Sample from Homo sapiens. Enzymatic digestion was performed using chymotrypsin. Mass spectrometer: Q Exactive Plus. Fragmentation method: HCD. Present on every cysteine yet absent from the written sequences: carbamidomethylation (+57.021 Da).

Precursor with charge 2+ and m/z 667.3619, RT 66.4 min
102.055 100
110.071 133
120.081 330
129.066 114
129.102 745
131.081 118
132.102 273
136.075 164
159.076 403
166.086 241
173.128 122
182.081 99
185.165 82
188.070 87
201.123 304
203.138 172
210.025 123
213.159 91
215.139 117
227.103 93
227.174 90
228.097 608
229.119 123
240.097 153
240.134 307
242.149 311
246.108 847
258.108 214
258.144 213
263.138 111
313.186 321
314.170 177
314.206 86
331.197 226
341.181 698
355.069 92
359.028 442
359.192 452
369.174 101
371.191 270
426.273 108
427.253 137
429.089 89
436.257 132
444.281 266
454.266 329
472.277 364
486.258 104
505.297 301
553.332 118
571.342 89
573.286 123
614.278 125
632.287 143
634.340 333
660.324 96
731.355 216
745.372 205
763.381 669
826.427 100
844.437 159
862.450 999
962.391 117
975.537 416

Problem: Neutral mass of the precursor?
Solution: 1332.709 Da, i.e. (m/z − 1.00728) × 2.

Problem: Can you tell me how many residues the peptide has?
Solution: The peptide has 13 residues.

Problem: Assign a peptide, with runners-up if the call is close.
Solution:
1) TGSLLVEEKSSAL, probability 99%

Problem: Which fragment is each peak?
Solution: 132.10: y1, 203.14: y2, 505.30: y5, 634.34: y6, 763.38: y7, 862.45: y8, 975.54: y9, 159.08: b2, 246.11: b3, 359.19: b4, 472.28: b5, 571.34: b6, 745.37: y7-H2O, 844.44: y8-H2O, 228.10: b3-H2O, 341.18: b4-H2O, 454.27: b5-H2O, 553.33: b6-H2O, 131.08: a2, 331.20: a4, 444.28: a5, 173.13: int(SL-CO), 185.17: int(LV-CO), 201.12: int(SL), 213.16: int(LV), 227.17: int(LL), 229.12: int(VE), 240.13: int(EK-H2O), 258.14: int(EK), 314.21: int(SLL), 486.26: int(VEEK), 102.06: imm. E

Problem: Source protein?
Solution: MAP kinase-activating death domain protein (MADD, Q8WXG6), residues 228 to 240.

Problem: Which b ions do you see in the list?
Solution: b2, b3, b4, b5 and b6.

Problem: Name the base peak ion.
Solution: m/z 862.450 corresponds to y8, i.e. the last 8 residues (VEEKSSAL), charge 1+.